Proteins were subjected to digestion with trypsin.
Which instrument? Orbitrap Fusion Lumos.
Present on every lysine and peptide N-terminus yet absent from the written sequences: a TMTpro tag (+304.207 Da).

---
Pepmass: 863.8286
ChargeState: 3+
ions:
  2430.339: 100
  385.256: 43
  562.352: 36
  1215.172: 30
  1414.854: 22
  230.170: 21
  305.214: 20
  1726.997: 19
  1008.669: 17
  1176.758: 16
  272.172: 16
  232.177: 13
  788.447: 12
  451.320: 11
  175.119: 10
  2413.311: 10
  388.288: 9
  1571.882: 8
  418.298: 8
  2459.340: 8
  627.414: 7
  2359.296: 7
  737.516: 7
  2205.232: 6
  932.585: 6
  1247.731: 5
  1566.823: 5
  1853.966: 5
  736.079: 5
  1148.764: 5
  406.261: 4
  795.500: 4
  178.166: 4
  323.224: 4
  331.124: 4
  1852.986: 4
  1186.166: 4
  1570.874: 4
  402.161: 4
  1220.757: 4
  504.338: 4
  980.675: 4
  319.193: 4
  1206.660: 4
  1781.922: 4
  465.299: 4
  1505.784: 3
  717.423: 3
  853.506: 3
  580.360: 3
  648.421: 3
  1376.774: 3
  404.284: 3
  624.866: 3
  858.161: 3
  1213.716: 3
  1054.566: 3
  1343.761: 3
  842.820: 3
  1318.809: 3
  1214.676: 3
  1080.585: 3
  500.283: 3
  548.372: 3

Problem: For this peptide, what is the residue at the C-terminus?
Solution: Arginine (R)

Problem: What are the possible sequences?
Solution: KAFEEESVEKDIPR (confidence 99%)

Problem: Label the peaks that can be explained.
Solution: y1 175.119, y2 272.172, cleaved tag 305.214, y3 385.256, y4 500.283, b1 737.516, precursor-17^3 858.161, y5 932.585, b5 1213.716, y8 1247.731, y9 1376.774, y12 1781.922, b11 2205.232

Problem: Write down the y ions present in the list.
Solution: y1, y2, y3, y4, y5, y8, y9 and y12.

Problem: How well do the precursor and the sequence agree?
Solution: m/z calculated: 863.8283. Resulting error: +0.3 ppm.

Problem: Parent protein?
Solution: Chitinase-like protein 3 (Chil3, O35744), residues 164 to 177.